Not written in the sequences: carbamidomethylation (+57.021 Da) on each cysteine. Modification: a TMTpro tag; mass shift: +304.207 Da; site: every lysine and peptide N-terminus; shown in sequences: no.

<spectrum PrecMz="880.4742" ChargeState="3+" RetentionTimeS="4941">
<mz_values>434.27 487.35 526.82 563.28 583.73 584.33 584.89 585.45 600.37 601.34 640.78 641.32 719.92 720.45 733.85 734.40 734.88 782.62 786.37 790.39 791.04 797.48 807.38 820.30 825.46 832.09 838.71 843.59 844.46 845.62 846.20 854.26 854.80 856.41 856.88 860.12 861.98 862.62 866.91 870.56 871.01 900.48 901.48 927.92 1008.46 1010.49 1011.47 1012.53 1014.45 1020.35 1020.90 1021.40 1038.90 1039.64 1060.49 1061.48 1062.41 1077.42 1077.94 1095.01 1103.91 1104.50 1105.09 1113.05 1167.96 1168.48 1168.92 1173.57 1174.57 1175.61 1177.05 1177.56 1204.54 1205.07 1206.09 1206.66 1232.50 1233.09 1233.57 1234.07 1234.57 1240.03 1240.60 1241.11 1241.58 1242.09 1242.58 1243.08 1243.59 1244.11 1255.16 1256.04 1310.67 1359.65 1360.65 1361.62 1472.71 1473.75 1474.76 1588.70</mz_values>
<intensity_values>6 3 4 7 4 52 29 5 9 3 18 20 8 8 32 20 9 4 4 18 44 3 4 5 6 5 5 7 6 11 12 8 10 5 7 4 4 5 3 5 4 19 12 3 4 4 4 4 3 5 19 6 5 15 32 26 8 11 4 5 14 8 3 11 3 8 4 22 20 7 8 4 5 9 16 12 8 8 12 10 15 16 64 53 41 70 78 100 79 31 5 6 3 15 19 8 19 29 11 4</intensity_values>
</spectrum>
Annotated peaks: b1 = 434.27, y5 = 487.35, b4^2 = 526.82, b2 = 563.28, b5^2 = 584.33, y6 = 600.37, y6 isotope = 601.34, b6^2 = 641.32, b7^2 = 733.85, y8 = 786.37, b8^2 = 790.39, y9 = 843.59, b9^2 = 870.56, y10 = 900.48, y10 isotope = 901.48, y16^2 = 1010.49, b13^2 = 1020.90, y11 = 1060.49, y11 isotope = 1061.48, b14^2 = 1077.42, y18^2 or b15-H2O^2 = 1103.91, b15^2 = 1113.05, y12 = 1173.57, y12 isotope = 1174.57, b17^2 = 1177.05, b18^2 = 1233.57, y13 = 1359.65, y14 = 1472.71
Peptide matches: {"EEGKDIWLCGGGELAGALR": "99%"}
Modified residues: only the fixed ones; Calculated mass: 2638.4034 Da; Matched intensity: 28%; Bond coverage: 16 of 18; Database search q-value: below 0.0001; Protein match: Dihydrofolate reductase (KY5_5564, A0A291QG42); Taxon: Streptomyces formicae; Neutral mass: 2638.401 Da

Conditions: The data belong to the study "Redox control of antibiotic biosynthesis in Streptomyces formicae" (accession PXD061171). The sample originates from Streptomyces formicae. The sample: material: whole-cell biomass; medium: SFM agar; time: 5 days growth. Proteins were subjected to digestion with trypsin. The mass spectrometer used was Orbitrap Eclipse, with CID as the fragmentation method. Expect fragment mass errors of up to 0.5 m/z.